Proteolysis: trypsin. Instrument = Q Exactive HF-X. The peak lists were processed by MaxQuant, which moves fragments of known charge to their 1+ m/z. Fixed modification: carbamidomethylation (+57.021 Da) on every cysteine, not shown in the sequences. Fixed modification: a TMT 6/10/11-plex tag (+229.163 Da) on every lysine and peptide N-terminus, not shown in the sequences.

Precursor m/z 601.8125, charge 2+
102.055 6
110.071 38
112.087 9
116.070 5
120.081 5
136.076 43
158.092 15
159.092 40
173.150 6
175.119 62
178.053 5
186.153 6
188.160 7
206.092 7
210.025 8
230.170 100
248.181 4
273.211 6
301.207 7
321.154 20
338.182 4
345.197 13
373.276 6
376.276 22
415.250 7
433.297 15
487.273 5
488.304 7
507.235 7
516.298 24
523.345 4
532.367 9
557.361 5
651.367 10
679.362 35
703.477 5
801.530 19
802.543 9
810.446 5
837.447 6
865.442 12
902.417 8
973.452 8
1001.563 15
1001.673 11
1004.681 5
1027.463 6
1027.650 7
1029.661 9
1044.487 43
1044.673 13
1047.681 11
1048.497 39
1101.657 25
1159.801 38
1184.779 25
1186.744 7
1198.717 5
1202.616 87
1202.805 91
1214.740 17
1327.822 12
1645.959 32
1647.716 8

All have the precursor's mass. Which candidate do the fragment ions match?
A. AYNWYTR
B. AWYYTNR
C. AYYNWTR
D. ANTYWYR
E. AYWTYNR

D
Matching b and y ions: 3 for A, 3 for B, 3 for C, 8 for D and 3 for E.

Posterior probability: 99%
Peak assignments:
- y1, 175.119
- y2, 338.182
- y6, 902.417
- b1, 301.207
- b2, 415.250
- b3, 516.298
- b4, 679.362
- b5, 865.442
- y1-NH3, 158.092
- y2-NH3, 321.154
- y3-NH3, 507.235
- a1, 273.211
- a3, 488.304
- a4, 651.367
- a5, 837.447
- precursor, 1202.616
- immonium R-NH3, 112.087
- immonium Y, 136.076
- immonium W, 159.092
- intact tag, 230.170